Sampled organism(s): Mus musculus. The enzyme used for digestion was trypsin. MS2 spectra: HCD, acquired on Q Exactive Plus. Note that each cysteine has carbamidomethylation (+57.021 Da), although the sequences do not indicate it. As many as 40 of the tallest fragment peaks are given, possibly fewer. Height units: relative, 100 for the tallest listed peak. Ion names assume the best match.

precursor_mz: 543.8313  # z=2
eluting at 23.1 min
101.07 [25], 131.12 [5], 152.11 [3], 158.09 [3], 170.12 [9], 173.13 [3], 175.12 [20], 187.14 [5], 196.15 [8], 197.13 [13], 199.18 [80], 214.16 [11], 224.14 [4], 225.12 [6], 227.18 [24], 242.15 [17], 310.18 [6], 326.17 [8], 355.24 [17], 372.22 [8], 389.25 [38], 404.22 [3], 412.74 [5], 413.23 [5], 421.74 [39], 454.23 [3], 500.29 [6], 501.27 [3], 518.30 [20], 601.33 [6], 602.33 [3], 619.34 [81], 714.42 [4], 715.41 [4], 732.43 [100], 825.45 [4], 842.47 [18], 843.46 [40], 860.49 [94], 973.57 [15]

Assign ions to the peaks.
- y(1), 175.12
- y(2), 389.25
- y(3), 518.30
- y(4), 619.34
- y(4)++, 310.18
- y(5), 732.43
- y(6), 860.49
- y(7), 973.57
- b(2), 227.18
- b(3), 355.24
- y(1)-NH3, 158.09
- y(2)-NH3, 372.22
- y(3)-H2O, 500.29
- y(3)-NH3, 501.27
- y(4)-H2O, 601.33
- y(5)-H2O, 714.42
- y(5)-NH3, 715.41
- y(6)-H2O, 842.47
- y(6)-NH3, 843.46
- y(6)-H2O++, 421.74
- a(2), 199.18
- internal-LQ-CO, 214.16
- internal-LQ, 242.15
- Q immonium, 101.07

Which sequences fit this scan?
LLQLTEK(hib)R
Conf.: 90%

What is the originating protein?
Spectrin beta chain, non-erythrocytic 1 (Sptbn1, Q62261), residues 1992 to 1999.

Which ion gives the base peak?
You are looking at y(5) at m/z 732.43, which corresponds to the last 5 residues (LTEKR), charge 1+.

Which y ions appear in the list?
y1, y2, y3, y4, y5, y6 and y7.